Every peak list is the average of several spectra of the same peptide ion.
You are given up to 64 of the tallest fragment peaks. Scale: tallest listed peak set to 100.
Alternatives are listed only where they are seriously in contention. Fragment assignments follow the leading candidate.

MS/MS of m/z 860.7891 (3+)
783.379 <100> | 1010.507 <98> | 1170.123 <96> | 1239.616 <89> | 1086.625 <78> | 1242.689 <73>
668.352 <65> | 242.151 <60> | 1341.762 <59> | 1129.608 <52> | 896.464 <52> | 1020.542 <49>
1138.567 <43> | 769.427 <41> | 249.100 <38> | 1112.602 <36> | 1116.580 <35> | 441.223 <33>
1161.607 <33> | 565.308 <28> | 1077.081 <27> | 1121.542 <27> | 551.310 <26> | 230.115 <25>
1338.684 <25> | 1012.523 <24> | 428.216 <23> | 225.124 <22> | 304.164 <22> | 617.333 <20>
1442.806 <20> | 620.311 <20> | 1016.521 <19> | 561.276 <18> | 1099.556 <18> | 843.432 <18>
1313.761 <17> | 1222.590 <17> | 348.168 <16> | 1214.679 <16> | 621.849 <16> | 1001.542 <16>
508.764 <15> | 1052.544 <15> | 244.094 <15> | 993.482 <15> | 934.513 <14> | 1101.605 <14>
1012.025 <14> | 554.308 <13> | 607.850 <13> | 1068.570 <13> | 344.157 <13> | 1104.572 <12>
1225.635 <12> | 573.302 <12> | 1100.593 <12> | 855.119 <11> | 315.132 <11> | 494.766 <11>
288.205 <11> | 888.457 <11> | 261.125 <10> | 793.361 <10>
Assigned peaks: b2-NH3 (225.124), internal TQ (230.115), b2 (242.151), internal QD (244.094), y2 (304.164), internal QDA (315.132), internal TQN (344.157), b4 (428.216), y3 (441.223), b9^2 (508.764), y4 (554.308), y9-NH3^2 (561.276), b10^2 (565.308), y10^2 (620.311), b11^2 (621.849), y5 (668.352), y6 (783.379), precursor-NH3^3 (855.119), y7 (896.464), y15^2 (934.513), y8-NH3 (993.482), y8 (1010.507), y17-NH3^2 (1012.025), y17-NH3^2 13C (1012.523), b9 (1016.521), y17^2 (1020.542), y18-NH3^2 (1068.570), y18^2 (1077.081), a10 (1101.605), y19^2 (1112.602), y9-NH3 (1121.542), b10 (1129.608), y9 (1138.567), y20-NH3^2 (1161.607), y20^2 (1170.123), y10-NH3 (1222.590), y10 (1239.616), b11 (1242.689), a12 (1313.761), y11 (1338.684), b12 (1341.762), b13 (1442.806)
Ranked matches:
1. LQDALGDRFLLVTQNIDNLHER [firm]
Modified residues: none | Monoisotopic mass: 2579.3456 Da | Bonds covered: 17 of 21

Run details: Taxon: Escherichia coli. Fragmentation: HCD.